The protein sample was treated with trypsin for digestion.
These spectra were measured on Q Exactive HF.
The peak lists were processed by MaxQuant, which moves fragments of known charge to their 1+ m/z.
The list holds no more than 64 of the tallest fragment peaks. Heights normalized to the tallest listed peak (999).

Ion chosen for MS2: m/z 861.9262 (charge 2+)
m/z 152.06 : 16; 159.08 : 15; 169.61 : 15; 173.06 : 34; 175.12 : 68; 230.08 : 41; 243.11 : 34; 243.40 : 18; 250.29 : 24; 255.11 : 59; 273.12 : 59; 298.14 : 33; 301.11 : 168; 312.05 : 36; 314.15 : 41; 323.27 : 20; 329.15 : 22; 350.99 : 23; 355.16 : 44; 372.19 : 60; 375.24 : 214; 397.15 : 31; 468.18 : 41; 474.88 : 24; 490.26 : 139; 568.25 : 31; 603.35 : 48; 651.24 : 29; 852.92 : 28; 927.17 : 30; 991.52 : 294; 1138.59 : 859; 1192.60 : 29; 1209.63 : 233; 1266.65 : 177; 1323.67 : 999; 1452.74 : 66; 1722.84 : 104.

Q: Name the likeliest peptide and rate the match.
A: VGDGAGGAFQPYLDSLR, probability 0.99

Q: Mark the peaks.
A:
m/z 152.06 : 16 unassigned; 159.08 : 15 unassigned; 169.61 : 15 unassigned; 173.06 : 34 int(GD); 175.12 : 68 y1; 230.08 : 41 int(GDG); 243.11 : 34 int(GAGG); 243.40 : 18 unassigned; 250.29 : 24 unassigned; 255.11 : 59 unassigned; 273.12 : 59 unassigned; 298.14 : 33 unassigned; 301.11 : 168 int(GDGA); 312.05 : 36 unassigned; 314.15 : 41 unassigned; 323.27 : 20 unassigned; 329.15 : 22 b4; 350.99 : 23 unassigned; 355.16 : 44 unassigned; 372.19 : 60 unassigned; 375.24 : 214 y3; 397.15 : 31 unassigned; 468.18 : 41 unassigned; 474.88 : 24 unassigned; 490.26 : 139 y4; 568.25 : 31 unassigned; 603.35 : 48 y5; 651.24 : 29 unassigned; 852.92 : 28 precursor-H2O 2+; 927.17 : 30 unassigned; 991.52 : 294 y8; 1138.59 : 859 y9; 1192.60 : 29 y10-NH3; 1209.63 : 233 y10; 1266.65 : 177 y11; 1323.67 : 999 y12; 1452.74 : 66 unassigned; 1722.84 : 104 precursor.

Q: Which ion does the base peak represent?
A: m/z 1323.67: y12, the last 12 residues (GGAFQPYLDSLR), charge 1+.